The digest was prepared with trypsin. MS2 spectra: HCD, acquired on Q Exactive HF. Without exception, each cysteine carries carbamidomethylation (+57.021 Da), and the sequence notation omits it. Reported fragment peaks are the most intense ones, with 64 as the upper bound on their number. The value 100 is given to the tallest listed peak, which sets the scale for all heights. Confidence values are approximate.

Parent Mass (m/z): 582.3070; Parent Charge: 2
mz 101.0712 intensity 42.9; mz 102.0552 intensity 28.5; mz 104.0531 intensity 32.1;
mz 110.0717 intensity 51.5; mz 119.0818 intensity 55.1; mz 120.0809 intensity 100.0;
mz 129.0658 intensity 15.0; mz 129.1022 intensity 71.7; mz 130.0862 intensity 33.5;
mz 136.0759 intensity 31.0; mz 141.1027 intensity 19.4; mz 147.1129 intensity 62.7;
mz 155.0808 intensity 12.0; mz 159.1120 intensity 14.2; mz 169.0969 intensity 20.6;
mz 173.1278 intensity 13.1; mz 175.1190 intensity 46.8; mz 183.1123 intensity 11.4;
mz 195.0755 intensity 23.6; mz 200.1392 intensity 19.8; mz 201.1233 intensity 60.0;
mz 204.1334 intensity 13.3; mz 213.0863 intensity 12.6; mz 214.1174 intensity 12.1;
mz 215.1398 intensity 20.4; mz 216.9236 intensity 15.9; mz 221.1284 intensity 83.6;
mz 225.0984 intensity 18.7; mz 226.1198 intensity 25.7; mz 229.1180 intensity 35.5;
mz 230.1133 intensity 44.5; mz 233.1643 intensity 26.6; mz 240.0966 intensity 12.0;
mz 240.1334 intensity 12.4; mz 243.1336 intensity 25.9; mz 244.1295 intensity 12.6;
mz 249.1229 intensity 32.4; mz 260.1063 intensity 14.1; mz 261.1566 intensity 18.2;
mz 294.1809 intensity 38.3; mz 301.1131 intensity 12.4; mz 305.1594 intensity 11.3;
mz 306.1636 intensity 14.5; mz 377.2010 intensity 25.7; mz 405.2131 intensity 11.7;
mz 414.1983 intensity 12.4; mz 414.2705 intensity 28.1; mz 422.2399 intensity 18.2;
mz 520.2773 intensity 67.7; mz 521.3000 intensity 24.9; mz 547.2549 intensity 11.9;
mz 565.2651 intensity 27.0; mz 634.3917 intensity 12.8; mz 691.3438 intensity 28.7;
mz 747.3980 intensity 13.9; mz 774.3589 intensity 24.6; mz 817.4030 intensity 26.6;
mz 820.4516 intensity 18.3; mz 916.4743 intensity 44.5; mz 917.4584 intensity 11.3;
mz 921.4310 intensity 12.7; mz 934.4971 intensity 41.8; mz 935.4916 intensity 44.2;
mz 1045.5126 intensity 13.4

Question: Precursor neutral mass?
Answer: The m/z less the proton mass (1.00728), all multiplied by 2, is 1162.599 Da.

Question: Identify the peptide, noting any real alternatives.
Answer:
1) TQNGEIVQFK (prob. 99%)

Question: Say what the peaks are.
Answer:
120.0809	immonium F
129.1022	y1-H2O
147.1129	y1
230.1133	b2
101.0712	immonium Q
934.4971	y8
294.1809	y2
130.0862	y1-NH3
102.0552	immonium E
820.4516	y7
422.2399	y3
634.3917	y5
213.0863	b2-NH3
414.1983	internal NGEI
301.1131	internal NGE
405.2131	y3-NH3

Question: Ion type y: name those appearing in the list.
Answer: y1, y2, y3, y5, y7 and y8.

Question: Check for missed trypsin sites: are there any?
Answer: None.